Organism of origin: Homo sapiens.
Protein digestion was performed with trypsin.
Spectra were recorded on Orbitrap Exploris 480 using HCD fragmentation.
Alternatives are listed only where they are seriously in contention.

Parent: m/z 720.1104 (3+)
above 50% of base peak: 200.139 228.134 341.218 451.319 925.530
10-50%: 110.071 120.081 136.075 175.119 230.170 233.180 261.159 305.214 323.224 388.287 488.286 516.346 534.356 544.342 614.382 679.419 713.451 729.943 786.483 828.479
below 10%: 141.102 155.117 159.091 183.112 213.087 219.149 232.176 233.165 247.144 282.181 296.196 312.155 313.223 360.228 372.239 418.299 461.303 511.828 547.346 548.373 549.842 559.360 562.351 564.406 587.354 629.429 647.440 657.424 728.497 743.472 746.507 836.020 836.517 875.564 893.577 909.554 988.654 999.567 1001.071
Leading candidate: NILFVITK[+304.2071]PDVYK[+304.2071]
Match confidence: 99%
Next best: none close
Molecular formula: C91[13C]14H170N18[15N]4O25 | Theoretical neutral mass: 2157.3059 Da | Mass error: +1.6 ppm | Cleavages seen: 11 of 12 | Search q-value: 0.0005 | Neutral mass: 2157.309 Da | Residues the ladder does not order: N1-I2
Fragment ions: 451.319 is y(1); 614.382 is y(2); 713.451 is y(3); 828.479 is y(4); 925.530 is y(5); 679.419 is y(6)^2+; 729.943 is y(7)^2+; 786.483 is y(8)^2+; 836.020 is y(9)^2+; 909.554 is y(10)^2+; 228.134 is b(2); 341.218 is b(3); 488.286 is b(4); 587.354 is b(5); 200.139 is a(2); 313.223 is a(3); 559.360 is a(5); 213.087 is int PD; 219.149 is int FV-CO; 233.165 is int LF-CO; 247.144 is int FV; 261.159 is int LF; 312.155 is int PDV; 360.228 is int LFV; 516.346 is int TK[+304.2071]-H2O; 534.356 is int TK[+304.2071]; 629.429 is int ITK[+304.2071]-H2O; 647.440 is int ITK[+304.2071]; 746.507 is int VITK[+304.2071]; 120.081 is imm F; 136.075 is imm Y; 305.214 is tag ion; 836.517 is y(9)^2+ isotope